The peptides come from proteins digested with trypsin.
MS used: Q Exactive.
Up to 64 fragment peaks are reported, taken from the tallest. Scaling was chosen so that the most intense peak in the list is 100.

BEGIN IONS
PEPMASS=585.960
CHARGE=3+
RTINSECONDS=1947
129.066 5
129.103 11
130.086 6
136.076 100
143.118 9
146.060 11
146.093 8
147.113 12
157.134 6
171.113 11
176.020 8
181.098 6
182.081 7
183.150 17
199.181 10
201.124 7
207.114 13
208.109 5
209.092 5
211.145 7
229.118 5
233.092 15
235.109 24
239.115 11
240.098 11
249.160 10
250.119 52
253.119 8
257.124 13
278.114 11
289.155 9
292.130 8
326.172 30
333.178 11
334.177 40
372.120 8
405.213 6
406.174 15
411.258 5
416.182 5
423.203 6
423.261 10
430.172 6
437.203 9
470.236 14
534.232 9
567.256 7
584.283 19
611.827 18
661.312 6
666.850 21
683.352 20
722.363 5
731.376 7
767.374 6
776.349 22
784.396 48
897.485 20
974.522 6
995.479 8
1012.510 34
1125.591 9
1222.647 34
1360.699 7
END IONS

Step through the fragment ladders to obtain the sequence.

A neutral mass of 1754.858 Da follows from the precursor at m/z 585.960 with charge 3+.

y series, reading in from the C-terminus, initial value water plus a proton (19.018):
y1 147.113: +128.095 = K
y ion 333.178: +186.065 = possibly W, or A + D, or E + G (order not shown)
y ion 470.236: +137.058 = H
y ion 584.283: +114.047 = N
y ion 683.352: +99.069 = V
y ion 784.396: +101.044 = T
y ion 897.485: +113.089 = L/I
y ion 1012.510: +115.025 = D
y ion 1125.591: +113.081 = L/I
y ion 1222.647: +97.056 = P
From the last y ion up to MH+: 533.22 = unidentified residues

The b series goes from the N-terminus, and its starting value is a proton (1.007):
b2 278.114: +277.107 = possibly N + Y (order not shown)
b3 406.174: +128.060 = Q
b4 534.232: +128.058 = Q

Result: <277.107>QQPLDLTVNH<186.065>K, incomplete where a mass is shown. Any L could be I.

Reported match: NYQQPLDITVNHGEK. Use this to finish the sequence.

The gap of 277.107 is NY, calculated 277.106.
The gap of 186.065 is GE, calculated 186.064.
The peptide's calculated mass is 1754.859 Da.

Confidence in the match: very high
Ion assignments: 147.113 is y(1); 333.178 is y(3); 470.236 is y(4); 584.283 is y(5); 683.352 is y(6); 784.396 is y(7); 897.485 is y(8); 1012.510 is y(9); 1125.591 is y(10); 1222.647 is y(11); 611.827 is y(11)^2; 278.114 is b(2); 406.174 is b(3); 534.232 is b(4); 129.103 is y(1)-H2O; 130.086 is y(1)-NH3; 567.256 is y(5)-NH3; 767.374 is y(7)-NH3; 995.479 is y(9)-NH3; 666.850 is y(12)-H2O^2; 731.376 is y(13)-NH3^2; 250.119 is a(2); 183.150 is internal-PL-CO; 201.124 is internal-TV; 211.145 is internal-PL; 229.118 is internal-LD; 257.124 is internal-QQ; 292.130 is internal-YQ; 326.172 is internal-PLD; 136.076 is Y immonium